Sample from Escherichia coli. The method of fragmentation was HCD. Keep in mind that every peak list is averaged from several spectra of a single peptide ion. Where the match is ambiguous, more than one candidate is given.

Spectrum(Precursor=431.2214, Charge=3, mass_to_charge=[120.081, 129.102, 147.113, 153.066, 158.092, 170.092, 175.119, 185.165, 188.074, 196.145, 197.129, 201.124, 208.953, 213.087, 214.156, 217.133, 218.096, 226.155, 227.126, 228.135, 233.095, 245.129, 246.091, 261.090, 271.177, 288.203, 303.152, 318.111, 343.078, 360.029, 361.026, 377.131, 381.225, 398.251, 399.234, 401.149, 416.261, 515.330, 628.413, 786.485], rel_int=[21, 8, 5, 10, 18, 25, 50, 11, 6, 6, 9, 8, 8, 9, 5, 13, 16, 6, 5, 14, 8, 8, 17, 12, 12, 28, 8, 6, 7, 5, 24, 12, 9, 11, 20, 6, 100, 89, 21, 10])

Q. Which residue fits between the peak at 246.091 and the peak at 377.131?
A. Delta = 131.040; match: methionine (M) (residue mass 131.040).

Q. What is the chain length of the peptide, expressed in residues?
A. Residues: 11.

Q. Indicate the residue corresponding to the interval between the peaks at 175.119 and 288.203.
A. Gap 113.084: leucine or isoleucine (L/I), residue mass 113.084.

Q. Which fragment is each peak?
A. y1 (175.119), y2 (288.203), y3 (416.261), y4 (515.330), y5 (628.413), y7 (786.485), b2 (246.091), b3 (377.131), y1-NH3 (158.092), y2-NH3 (271.177), y3-H2O (398.251), y3-NH3 (399.234), a2 (218.096), int. VQ (228.135), int. ME-CO (233.095), int. ME (261.090), int. MEG (318.111)

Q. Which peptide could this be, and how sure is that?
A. NMMEGTLVQIR (prob. 99%)